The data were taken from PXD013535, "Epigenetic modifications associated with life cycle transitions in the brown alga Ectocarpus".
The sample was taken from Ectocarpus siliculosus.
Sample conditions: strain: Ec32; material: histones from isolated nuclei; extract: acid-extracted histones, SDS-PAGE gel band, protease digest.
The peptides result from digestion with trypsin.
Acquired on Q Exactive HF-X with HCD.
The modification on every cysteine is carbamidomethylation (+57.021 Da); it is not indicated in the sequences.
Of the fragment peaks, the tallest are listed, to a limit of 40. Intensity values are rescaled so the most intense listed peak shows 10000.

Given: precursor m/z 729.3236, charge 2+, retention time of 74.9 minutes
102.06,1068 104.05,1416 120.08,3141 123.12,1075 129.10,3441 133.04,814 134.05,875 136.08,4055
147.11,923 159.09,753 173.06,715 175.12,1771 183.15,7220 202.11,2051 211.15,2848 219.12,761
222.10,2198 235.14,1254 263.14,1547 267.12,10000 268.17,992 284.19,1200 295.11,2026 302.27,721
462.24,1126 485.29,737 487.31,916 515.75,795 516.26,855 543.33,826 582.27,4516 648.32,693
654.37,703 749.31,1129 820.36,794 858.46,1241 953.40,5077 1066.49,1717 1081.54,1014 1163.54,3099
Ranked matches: {"MYPLGFKEWGDD": "85%"}
PTMs: none; Molecular formula: C68H92N14O20S; Explained intensity: 67%; Backbone bonds with an ion: 5 of 11; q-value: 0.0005; Organism: Ectocarpus siliculosus; Stretches of unproven order: M1-Y2, G5-F6, K7-D11
Fragment assignments: 102.06 immonium E, 104.05 immonium M, 120.08 immonium F, 134.05 y1, 136.08 immonium Y, 159.09 immonium W, 173.06 int. GD, 183.15 int. PL-28, 211.15 int. PL, 267.12 a2, 268.17 int. PLG, 295.11 b2, 462.24 int. GFKE, 543.33 int. PLGFK, 582.27 y10^2, 749.31 y6, 953.40 y8, 1066.49 y9, 1163.54 y10